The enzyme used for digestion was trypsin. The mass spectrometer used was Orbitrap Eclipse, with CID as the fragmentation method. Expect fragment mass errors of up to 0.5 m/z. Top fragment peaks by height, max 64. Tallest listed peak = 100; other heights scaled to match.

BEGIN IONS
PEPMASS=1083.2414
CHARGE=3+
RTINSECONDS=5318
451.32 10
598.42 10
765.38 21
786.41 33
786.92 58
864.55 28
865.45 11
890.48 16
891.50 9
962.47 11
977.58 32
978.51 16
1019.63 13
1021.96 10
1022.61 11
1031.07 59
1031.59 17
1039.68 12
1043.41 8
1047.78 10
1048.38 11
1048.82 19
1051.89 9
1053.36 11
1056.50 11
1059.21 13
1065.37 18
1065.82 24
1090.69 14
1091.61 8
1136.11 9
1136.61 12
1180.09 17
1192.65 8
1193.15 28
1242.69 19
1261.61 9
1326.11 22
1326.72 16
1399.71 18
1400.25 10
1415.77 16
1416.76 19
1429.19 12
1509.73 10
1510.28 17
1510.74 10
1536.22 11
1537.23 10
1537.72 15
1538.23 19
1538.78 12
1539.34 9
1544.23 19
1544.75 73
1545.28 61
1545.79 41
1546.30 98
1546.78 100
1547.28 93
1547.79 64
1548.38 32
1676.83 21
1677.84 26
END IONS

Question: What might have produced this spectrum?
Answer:
  (tmtpro)-SC(cam)NVVLIGNQTADRPWIEYEFK(tmtpro), probability 0.99

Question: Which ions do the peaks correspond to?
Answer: 451.32: y1 +K(tmtpro), 598.42: y2 +F, 890.48: y4 +YE, 1019.63: y5 +E, 1415.77: y8 +PWI, 786.41: y9^2+ +R, 1136.11: y16^2+, 1192.65: y17^2+ +L, 1429.19: y21^2+, 765.38: b4, 864.55: b5 +V, 977.58: b6 +L, 1090.69: b7 +I, 1261.61: b9 +GN, 1676.83: b13, 1180.09: b18^2+, 1326.11: b20^2+ +YE, 865.45: b5 iso1, 891.50: y4 iso1, 978.51: b6 iso1, 1091.61: b7 iso1, 1677.84: b13 iso1

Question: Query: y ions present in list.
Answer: y1, y2, y4, y5, y8, y9, y16, y17 and y21.